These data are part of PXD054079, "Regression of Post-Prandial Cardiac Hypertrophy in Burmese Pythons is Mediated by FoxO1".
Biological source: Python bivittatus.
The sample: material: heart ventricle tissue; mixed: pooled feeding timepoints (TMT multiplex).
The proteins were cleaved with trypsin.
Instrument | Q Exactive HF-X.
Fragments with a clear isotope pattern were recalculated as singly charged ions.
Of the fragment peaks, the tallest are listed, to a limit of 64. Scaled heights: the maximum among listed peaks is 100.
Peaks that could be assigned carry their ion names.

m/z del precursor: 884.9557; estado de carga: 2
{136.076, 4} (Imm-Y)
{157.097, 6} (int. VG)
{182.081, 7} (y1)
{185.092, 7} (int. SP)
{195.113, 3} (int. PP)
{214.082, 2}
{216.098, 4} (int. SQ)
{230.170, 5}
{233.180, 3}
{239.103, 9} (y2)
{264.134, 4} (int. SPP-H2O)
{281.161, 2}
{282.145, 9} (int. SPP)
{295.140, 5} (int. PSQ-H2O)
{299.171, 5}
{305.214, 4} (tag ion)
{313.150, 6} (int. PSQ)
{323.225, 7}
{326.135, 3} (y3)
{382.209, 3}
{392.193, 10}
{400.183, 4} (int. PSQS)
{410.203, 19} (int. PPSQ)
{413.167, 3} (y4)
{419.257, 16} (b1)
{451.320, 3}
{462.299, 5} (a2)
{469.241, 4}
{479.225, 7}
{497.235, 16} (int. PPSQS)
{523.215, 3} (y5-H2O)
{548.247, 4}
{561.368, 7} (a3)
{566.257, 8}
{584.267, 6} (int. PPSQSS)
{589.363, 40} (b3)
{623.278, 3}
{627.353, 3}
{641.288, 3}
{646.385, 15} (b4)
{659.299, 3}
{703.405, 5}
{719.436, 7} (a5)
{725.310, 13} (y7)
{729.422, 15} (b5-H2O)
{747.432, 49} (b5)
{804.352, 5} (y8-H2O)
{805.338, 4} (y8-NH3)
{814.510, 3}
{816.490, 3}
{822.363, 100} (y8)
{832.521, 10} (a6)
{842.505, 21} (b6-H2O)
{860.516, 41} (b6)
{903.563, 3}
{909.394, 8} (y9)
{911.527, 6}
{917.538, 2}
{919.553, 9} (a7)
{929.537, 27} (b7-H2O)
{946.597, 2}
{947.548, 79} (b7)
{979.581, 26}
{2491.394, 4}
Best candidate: [+304.2071]-NAVGTISPPSQSSGY (99%)
Mods: a TMTpro tag on the N-terminus | Calculated mass: 1767.8964 Da | Explained intensity: 82% | Backbone bonds with an ion: 11 of 14 | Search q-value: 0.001 | Organism: Python bivittatus | Peptide ends: one end was not made by the enzyme | Order not fixed by the main ion series: A2-V3, P9-Q11